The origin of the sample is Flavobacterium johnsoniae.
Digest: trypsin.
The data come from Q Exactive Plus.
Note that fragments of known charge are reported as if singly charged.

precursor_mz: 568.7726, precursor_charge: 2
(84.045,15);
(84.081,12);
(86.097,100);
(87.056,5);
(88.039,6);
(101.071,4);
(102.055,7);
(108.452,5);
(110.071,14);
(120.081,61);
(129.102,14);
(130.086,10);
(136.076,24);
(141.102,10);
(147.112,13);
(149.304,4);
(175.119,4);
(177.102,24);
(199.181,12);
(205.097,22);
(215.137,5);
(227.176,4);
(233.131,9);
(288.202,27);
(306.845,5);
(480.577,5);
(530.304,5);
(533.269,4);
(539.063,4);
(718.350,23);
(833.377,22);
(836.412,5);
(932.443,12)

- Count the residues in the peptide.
  A total of 9 residues.

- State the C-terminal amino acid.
  Arginine, symbol R.

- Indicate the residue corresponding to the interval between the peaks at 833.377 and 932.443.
  Gap 99.066: valine (V), residue mass 99.068.

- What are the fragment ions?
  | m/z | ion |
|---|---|
| 175.12 | y1 |
| 288.20 | y2 |
| 718.35 | y5 |
| 833.38 | y6 |
| 932.44 | y7 |
| 205.10 | b2 |
| 177.10 | a2 |
| 84.05 | E-H2O immonium |
| 86.10 | L/I immonium |
| 88.04 | D immonium |
| 102.06 | E immonium |
| 120.08 | F immonium |

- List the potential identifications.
  GFVDWEDIR 99%

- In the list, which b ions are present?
  b2.